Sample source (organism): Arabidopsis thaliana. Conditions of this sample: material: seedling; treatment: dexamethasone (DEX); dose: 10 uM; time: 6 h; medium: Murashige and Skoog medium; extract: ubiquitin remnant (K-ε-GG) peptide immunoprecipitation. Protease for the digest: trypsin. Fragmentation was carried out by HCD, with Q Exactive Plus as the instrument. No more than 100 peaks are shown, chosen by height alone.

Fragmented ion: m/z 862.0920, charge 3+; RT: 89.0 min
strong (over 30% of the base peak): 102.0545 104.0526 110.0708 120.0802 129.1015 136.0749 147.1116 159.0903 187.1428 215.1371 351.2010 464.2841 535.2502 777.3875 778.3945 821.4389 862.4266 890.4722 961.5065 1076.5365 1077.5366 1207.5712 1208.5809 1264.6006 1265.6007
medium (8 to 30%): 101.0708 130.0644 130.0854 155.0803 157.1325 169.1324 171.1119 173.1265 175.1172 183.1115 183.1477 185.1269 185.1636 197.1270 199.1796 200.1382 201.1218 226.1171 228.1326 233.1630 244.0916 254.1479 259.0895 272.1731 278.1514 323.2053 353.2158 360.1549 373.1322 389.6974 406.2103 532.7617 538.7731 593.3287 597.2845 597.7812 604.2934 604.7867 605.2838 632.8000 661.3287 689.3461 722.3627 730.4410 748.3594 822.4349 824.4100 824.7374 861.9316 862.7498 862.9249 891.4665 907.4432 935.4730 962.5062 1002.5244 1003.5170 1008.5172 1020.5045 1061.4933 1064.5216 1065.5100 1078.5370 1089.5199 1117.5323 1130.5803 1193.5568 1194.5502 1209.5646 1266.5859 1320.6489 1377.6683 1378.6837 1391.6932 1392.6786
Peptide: PGPVIEEVNEEALMDAIK(gg)EQMK (0.99)
PTMs: a diglycine remnant of ubiquitin on K18
Calculated monoisotopic mass: 2583.2560 Da
Precursor error: -0.7 ppm
Protein's organism: Arabidopsis thaliana
Precursor neutral mass: 2583.254 Da
Ions assigned:
Imm-Q: 101.0708
Imm-E: 102.0545
Imm-M: 104.0526
y(1)-H2O+: 129.1015
y(1)-NH3+: 130.0854
y(1)+: 147.1116
b(2)+: 155.0803
internal-GPV: 254.1479
y(2)+: 278.1514
a(4)+: 323.2053
b(4)+: 351.2010
internal-LMD: 360.1549
internal-NEE: 373.1322
y(3)+: 406.2103
b(5)+: 464.2841
y(4)+: 535.2502
y(8)++: 538.7731
b(6)+: 593.3287
y(9)++: 604.2934
b(7)+: 722.3627
y(5)+: 777.3875
y(5)+ isotope: 778.3945
b(8)+: 821.4389
b(8)+ isotope: 822.4349
y(6)+: 890.4722
b(9)+: 935.4730
y(7)+: 961.5065
y(7)+ isotope: 962.5062
b(10)+: 1064.5216
y(8)+: 1076.5365
y(8)+ isotope: 1077.5366
y(8)+ 2nd isotope: 1078.5370
y(18)++: 1117.5323
b(11)+: 1193.5568
b(11)+ isotope: 1194.5502
y(9)+: 1207.5712
y(9)+ isotope: 1208.5809
b(12)+: 1264.6006
b(12)+ isotope: 1265.6007
y(10)+: 1320.6489
b(13)+: 1377.6683
b(13)+ isotope: 1378.6837
y(11)+: 1391.6932